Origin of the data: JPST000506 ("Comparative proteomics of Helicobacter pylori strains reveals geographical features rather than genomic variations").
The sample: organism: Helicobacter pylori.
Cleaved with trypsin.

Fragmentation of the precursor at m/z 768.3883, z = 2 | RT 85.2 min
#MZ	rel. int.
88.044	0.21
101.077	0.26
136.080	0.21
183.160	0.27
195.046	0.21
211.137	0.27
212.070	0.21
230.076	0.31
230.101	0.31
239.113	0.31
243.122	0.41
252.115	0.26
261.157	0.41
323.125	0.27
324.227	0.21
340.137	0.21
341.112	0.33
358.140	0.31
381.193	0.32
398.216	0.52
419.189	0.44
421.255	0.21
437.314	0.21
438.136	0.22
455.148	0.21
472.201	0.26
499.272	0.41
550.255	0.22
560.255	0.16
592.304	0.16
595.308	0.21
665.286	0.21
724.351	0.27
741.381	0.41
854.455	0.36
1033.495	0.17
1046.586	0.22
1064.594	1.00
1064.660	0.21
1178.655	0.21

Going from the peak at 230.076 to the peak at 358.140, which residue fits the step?
The spacing comes out at 128.064. That corresponds to glutamine (Q), residue mass 128.059.

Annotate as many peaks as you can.
212.07,b2-H2O
230.08,b2
239.11,internal-TH
261.16,y2
324.23,internal-PLI
341.11,b3-NH3
358.14,b3
381.19,y3-NH3
398.22,y3
437.31,internal-PLIL
455.15,b4-NH3
499.27,y4
665.29,b6-NH3
724.35,y6-NH3
741.38,y6
1046.59,y9-H2O
1064.59,y9
1178.66,y10

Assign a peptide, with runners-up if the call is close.
DNQNPLILETHNK
Estimated probability: 99%

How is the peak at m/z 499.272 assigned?
The peak at m/z 499.272 comes from y4, that is, the last 4 residues (THNK), charge 1+.

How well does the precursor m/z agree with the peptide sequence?
Error -7.8 ppm vs. calculated m/z 768.3943.